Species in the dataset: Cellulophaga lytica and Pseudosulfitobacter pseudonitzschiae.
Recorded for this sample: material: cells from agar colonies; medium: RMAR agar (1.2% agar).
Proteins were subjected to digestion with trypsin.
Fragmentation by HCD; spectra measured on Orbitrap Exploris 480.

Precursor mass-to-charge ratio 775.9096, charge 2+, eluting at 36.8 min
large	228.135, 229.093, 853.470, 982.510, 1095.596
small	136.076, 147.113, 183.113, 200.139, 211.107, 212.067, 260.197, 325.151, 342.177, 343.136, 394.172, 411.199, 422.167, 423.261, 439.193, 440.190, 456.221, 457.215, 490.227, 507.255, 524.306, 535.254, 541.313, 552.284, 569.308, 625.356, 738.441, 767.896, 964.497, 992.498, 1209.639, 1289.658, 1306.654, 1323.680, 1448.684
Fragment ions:
ion	m/z
y(1) +K	147.113
y(2) +L	260.197
y(3) +Y	423.261
y(4) +T	524.306
y(5) +T	625.356
y(6) +L	738.441
y(7) +D	853.470
y(8) +E	982.510
y(9) +I	1095.596
y(10) +N	1209.639
y(11) +N	1323.680
b(2) +LN	228.135
b(3) +N	342.177
b(4) +N	456.221
b(5) +I	569.308
y(8)-H2O	964.497
y(11)-NH3	1306.654
b(2)-NH3	211.107
b(3)-NH3	325.151
b(4)-NH3	439.193
a(2)	200.139
a(5)	541.313
internal NN	229.093
internal NNN	343.136
imm. Y	136.076
Best match: LNNNIEDLTTYLK (99%)
Modified residues: none
Elemental formula: C68H111N17O24
Theoretical neutral mass: 1549.7988 Da
Precursor mass error: +3.8 ppm
Intensity explained: 80%
Bonds covered: 11 of 12
Protein's organism: Cellulophaga lytica
Residues the ladder does not order: L1-N2